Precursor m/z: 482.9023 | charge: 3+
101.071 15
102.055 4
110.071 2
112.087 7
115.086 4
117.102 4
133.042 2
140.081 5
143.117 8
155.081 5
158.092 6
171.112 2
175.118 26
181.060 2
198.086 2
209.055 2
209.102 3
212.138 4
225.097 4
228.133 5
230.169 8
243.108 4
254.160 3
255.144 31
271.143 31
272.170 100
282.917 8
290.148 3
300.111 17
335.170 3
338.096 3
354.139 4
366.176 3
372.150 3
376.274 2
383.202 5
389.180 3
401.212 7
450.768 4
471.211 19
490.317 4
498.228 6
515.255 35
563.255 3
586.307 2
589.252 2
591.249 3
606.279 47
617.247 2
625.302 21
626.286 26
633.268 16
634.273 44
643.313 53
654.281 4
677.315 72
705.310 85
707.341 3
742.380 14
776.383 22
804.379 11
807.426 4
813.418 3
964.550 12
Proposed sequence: C(+57.02)RPGYAVQNEPR (confidence 0.99)
Modifications: carbamidomethylation on C1; Share of listed intensity explained: 83%; Bond coverage: 8 of 11; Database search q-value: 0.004; Observed mass: 1445.685 Da
Assignments: imm Q at 101.07 | imm E at 102.06 | imm R-NH3 at 112.09 | a1 at 133.04 | internal-AV-CO at 143.12 | internal-PG at 155.08 | y1-NH3 at 158.09 | internal-AV at 171.11 | y1 at 175.12 | internal-VQ at 228.13 | internal-QN at 243.11 | y2-H2O at 254.16 | y2-NH3 at 255.14 | y2 at 272.17 | b2-NH3 at 300.11 | internal-QNE-H2O at 354.14 | internal-QNE at 372.15 | y3-H2O at 383.20 | internal-PGYA at 389.18 | y3 at 401.21 | b4 at 471.21 | y4-NH3 at 498.23 | y4 at 515.26 | a5 at 606.28 | b5-NH3 at 617.25 | y5-H2O at 625.30 | y5-NH3 at 626.29 | b5 at 634.27 | y5 at 643.31 | a6 at 677.32 | b6 at 705.31 | y6 at 742.38 | a7 at 776.38 | b7 at 804.38 | y7 at 813.42

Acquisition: Sample origin: Nematostella vectensis. Experimental condition: material: decellularized mesoglea (extracellular matrix). Cleaved with trypsin. Instrument of acquisition: Q Exactive.